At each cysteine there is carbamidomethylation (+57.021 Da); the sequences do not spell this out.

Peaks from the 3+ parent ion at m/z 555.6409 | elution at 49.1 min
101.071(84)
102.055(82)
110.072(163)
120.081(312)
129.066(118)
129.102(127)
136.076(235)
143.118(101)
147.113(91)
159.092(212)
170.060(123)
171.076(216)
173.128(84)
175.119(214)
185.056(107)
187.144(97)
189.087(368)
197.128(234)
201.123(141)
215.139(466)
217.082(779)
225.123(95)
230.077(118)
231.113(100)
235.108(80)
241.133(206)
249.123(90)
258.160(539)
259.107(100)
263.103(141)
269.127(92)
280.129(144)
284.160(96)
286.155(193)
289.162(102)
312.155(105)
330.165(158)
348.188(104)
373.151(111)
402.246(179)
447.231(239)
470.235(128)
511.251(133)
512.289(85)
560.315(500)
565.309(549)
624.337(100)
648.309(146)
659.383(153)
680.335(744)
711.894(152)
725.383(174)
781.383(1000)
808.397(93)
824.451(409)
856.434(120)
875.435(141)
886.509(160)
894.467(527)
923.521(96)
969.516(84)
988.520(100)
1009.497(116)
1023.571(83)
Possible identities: {"ELGTQLHNLVLNSAR": "high"}
Formula: C71H121N23O23 | Theoretical neutral mass: 1663.9006 Da | Intensity explained: 22% | Bonds covered: 7 of 14 | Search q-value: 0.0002 | Source protein: Arf-GAP with coiled-coil, ANK repeat and PH domain-containing protein 1 (Acap1, Q8K2H4) | Position in protein: 219-233 | Neutral mass: 1663.901 Da
Peak assignments: 101.071: imm Q | 102.055: a1 | 110.072: imm H | 175.119: y1 | 215.139: a2 | 225.123: b2-H2O | 447.231: y4 | 511.251: b5-H2O | 512.289: y9^2 | 560.315: y5 | 624.337: b6-H2O | 659.383: y6 | 711.894: y13^2 | 875.435: b8-H2O | 886.509: y8 | 988.520: b9-H2O | 1023.571: y9
Likely co-fragmented peptide: TDLTDYLNR [z=2] - 217.082: b2 | 289.162: y2 | 330.165: b3 | 402.246: y3 | 565.309: y4 | 680.335: y5 | 781.383: y6 | 894.467: y7 | 1009.497: y8

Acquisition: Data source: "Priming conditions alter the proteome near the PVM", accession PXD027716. Origin (species): Mus musculus. The study maps proteins near the Toxoplasma gondii parasitophorous vacuole membrane in infected mouse bone marrow-derived dendritic cells primed in different ways (unprimed, Pam3CSK4, IFN gamma, IFN gamma plus Pam3CSK4). Vacuole membrane regions or GBP2-positive vacuole regions were photo-biotinylated by AutoSTOMP, enriched and identified by label-free proteomics. Only one run is deposited here. Recorded for this sample: strain: T. gondii ME49 expressing GFP and luciferase; material: bone marrow-derived dendritic cells; treatment: Toxoplasma gondii infection; time: 2 h post-infection. The enzyme used for digestion was trypsin. For these measurements the instrument was Q Exactive HF and fragmentation was done by HCD.